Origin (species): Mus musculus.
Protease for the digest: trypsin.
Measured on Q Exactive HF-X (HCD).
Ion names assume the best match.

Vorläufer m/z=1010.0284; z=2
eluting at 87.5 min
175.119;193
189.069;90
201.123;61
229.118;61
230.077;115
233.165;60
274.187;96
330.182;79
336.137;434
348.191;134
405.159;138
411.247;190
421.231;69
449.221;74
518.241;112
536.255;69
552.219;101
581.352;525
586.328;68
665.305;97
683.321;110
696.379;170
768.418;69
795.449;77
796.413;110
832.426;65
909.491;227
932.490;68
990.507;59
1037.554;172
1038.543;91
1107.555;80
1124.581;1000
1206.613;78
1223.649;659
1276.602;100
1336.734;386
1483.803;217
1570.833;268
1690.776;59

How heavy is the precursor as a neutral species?
First m/z − 1.00728, then × 2: 2018.042 Da.

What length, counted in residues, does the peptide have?
Number of residues: 18.

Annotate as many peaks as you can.
175.119 (y1 +R); 274.187 (y2 +V); 411.247 (y3 +H); 581.352 (y5 +GL); 696.379 (y6 +D); 795.449 (y7 +V); 909.491 (y8 +N); 1037.554 (y9 +Q); 1124.581 (y10 +S); 1223.649 (y11 +V); 1336.734 (y12 +L); 1483.803 (y13 +F); 1570.833 (y14 +S); 189.069 (b2 +MG); 336.137 (b3 +F); 449.221 (b4 +L); 536.255 (b5 +S); 683.321 (b6 +F); 796.413 (b7 +L); 1107.555 (y10-17); 518.241 (b5-18); 665.305 (b6-18); 201.123 (internal LS); 330.182 (internal FLS-18); 348.191 (internal FLS)

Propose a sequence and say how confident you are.
MGFLSFLVSQNVDGLHVR
Probability: 0.99

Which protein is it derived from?
NAD-dependent protein deacylase sirtuin-6 (Sirt6, P59941), residues 104 to 121.

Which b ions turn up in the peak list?
b2, b3, b4, b5, b6 and b7.

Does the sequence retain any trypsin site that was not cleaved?
None were missed.